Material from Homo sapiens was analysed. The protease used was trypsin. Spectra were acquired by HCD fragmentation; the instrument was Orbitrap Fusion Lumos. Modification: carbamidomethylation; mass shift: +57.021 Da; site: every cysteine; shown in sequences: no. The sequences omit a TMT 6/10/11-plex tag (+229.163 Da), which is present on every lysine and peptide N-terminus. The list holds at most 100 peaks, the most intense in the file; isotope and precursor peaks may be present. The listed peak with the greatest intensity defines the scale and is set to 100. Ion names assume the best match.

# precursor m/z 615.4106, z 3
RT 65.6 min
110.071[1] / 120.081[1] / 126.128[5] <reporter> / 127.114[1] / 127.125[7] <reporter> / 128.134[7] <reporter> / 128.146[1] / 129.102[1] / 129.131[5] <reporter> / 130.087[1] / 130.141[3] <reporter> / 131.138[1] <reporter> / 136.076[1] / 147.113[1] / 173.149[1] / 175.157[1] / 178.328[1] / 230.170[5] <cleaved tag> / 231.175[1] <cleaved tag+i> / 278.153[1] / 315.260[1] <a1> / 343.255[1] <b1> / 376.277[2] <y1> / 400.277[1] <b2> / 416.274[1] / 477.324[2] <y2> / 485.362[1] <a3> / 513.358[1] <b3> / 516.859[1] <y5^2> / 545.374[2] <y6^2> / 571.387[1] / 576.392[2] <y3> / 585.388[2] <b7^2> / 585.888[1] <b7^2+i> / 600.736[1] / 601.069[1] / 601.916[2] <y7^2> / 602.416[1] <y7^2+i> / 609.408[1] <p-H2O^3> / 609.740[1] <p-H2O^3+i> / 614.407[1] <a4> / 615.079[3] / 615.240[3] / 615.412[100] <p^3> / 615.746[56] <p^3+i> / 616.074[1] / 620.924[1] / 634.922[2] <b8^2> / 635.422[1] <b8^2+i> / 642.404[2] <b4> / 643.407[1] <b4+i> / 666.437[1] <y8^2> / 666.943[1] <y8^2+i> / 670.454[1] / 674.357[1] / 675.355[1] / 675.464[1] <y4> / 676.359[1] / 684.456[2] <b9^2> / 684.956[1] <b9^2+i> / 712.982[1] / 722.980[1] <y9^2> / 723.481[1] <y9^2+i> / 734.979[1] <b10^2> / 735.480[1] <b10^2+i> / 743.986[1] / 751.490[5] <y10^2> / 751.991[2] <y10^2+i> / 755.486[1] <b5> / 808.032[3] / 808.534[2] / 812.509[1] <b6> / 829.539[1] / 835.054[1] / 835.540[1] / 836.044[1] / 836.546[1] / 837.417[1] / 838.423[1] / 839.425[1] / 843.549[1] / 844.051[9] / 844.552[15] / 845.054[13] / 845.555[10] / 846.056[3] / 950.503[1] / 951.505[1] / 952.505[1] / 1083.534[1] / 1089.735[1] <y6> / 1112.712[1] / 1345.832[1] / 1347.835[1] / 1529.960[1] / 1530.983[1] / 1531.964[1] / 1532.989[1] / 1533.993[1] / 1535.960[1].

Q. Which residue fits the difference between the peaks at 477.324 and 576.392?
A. The two peaks differ by 99.068; this matches valine (V), residue mass 99.068.

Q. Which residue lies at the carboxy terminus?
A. The residue is lysine (K).

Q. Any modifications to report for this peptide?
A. None.

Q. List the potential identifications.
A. LGLELGKVVTK
Estimated confidence: near certain, 99%